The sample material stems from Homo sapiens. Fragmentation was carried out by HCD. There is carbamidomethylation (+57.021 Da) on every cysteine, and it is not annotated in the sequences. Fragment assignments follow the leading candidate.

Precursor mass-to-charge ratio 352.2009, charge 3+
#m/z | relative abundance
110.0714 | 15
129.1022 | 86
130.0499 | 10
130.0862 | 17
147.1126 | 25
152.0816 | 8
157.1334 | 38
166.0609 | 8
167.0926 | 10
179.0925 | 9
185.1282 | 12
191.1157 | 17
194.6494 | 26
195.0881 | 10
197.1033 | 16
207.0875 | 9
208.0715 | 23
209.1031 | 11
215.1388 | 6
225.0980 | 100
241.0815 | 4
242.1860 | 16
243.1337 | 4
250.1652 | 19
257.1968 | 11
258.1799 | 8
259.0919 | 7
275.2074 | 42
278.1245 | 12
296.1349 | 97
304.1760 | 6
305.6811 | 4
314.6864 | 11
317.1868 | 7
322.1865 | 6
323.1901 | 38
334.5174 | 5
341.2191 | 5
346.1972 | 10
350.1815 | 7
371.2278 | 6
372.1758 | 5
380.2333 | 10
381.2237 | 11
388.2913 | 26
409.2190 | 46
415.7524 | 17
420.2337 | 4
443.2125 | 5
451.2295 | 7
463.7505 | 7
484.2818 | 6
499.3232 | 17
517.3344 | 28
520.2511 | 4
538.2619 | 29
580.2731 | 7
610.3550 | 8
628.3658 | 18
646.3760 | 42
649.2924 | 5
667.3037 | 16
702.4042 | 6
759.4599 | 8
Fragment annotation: 110.0714 immonium H | 129.1022 y1-18 | 130.0862 y1-17 | 147.1126 y1 | 157.1334 internal AL-28 | 185.1282 internal AL | 194.6494 y3^2 | 197.1033 a2 | 207.0875 b2-18 | 209.1031 internal HA | 215.1388 internal LE-28 | 225.0980 b2 | 241.0815 internal EE-18 | 242.1860 internal IK | 243.1337 internal LE | 250.1652 y4-18^2 | 257.1968 y2-18 | 258.1799 y2-17 | 259.0919 internal EE | 275.2074 y2 | 278.1245 b3-18 | 296.1349 b3 | 314.6864 y5-18^2 | 322.1865 internal HAL | 323.1901 y8^3 | 346.1972 prec-18^3 | 371.2278 y6-18^2 | 372.1758 internal LEE | 380.2333 y6^2 | 381.2237 a4 | 388.2913 y3 | 409.2190 b4 | 415.7524 y7^2 | 443.2125 internal ALEE | 451.2295 internal HALE | 484.2818 y8^2 | 499.3232 y4-18 | 517.3344 y4 | 520.2511 b5-18 | 538.2619 b5 | 628.3658 y5-18 | 646.3760 y5 | 649.2924 b6-18 | 667.3037 b6 | 759.4599 y6
Candidates:
#1 SHALEEIKK (confident)
Error: -0.9 ppm
Organism: Homo sapiens
Observed mass: 1053.581 Da
Order taken from the database: none